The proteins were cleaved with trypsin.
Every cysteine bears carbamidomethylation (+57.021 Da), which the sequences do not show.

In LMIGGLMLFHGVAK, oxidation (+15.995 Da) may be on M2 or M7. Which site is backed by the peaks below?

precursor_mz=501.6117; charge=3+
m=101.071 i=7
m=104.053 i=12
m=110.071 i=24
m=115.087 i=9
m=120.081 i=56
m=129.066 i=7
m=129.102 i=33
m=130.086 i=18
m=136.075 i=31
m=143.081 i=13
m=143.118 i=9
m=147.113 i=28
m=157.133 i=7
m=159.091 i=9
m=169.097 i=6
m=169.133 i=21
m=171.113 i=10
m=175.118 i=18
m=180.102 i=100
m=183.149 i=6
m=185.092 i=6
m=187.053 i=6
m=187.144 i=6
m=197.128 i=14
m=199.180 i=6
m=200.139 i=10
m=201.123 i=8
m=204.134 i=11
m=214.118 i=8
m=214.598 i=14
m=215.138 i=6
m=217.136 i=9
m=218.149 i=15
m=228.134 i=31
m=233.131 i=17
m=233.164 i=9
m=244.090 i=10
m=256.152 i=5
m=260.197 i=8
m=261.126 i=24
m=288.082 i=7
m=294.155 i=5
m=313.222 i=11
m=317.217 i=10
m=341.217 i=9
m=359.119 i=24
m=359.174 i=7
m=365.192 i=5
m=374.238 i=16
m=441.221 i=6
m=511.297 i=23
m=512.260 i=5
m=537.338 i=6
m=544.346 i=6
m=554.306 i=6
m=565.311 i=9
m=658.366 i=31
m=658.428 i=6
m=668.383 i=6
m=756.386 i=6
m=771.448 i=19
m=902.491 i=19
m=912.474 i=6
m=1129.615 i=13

The peptide is LM[Oxidation]IGGLMLFHGVAK; the site is M2. The ion evidence from b2 at 261.126, y8 at 902.491 and y11 at 1129.615 matches a modified M2 and not a modification on M7.

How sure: high, 99%
What each peak is:
  104.053 imm M
  110.071 imm H
  120.081 imm F
  129.102 y1-H2O
  130.086 y1-NH3
  147.113 y1
  197.128 b2-CH4SO
  200.139 y2-H2O
  201.123 y2-NH3
  218.149 y2
  228.134 internal-IGG
  233.131 a2
  256.152 y5++
  261.126 b2
  294.155 internal-HGV
  317.217 y3
  341.217 internal-IGGL
  359.174 internal-GGLM
  365.192 internal-HGVA
  374.238 y4
  441.221 internal-FHGV
  511.297 y5
  537.338 b6-CH4SO
  565.311 y11++
  658.366 y6
  668.383 b7-CH4SO
  771.448 y7
  902.491 y8
  1129.615 y11